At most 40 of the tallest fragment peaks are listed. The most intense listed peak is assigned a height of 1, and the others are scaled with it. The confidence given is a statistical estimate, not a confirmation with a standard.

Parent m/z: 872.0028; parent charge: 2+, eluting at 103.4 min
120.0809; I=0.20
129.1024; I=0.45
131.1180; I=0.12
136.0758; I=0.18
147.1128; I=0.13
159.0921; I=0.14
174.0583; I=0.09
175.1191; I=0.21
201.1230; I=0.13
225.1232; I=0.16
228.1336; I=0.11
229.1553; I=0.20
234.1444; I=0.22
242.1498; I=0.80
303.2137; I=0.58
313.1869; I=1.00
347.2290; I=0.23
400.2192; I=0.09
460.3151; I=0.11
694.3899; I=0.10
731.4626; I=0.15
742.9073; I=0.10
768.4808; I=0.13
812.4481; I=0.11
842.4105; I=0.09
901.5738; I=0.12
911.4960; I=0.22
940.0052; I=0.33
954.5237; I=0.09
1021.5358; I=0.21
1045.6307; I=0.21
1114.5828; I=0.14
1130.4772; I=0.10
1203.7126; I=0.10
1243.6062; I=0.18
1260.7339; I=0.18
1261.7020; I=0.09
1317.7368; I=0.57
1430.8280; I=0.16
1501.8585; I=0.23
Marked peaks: {"y1-18": 129.1024, "y1": 147.1128, "LS internal": 201.1230, "b2-17": 225.1232, "LGG internal": 228.1336, "y2": 234.1444, "b2": 242.1498, "b3": 313.1869, "y3": 347.2290, "y4": 460.3151, "y7": 731.4626, "y9": 901.5738, "y11": 1045.6307, "y15": 1317.7368, "y16": 1430.8280, "y17": 1501.8585}
Suggested sequence: IQALGGGTGSGLGTLILSK (prob. 99%)
Error: -1.6 ppm | Intensity explained: 55% | Cleavages seen: 10 of 18 | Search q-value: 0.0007 | Protein: Tubulin beta chain (NEMVEDRAFT_v1g196813, A7RGG3) | Residues: 138-156 | Stretches of unproven order: I1-Q2, G5-T8, G9-S10, G11-L12, G13-L15

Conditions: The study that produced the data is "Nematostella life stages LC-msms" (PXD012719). In terms of species, the sample is from Nematostella vectensis. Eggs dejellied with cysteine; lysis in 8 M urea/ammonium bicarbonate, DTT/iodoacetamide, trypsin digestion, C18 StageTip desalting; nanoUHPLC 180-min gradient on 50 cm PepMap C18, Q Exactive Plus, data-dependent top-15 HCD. Digested with trypsin. These are HCD spectra.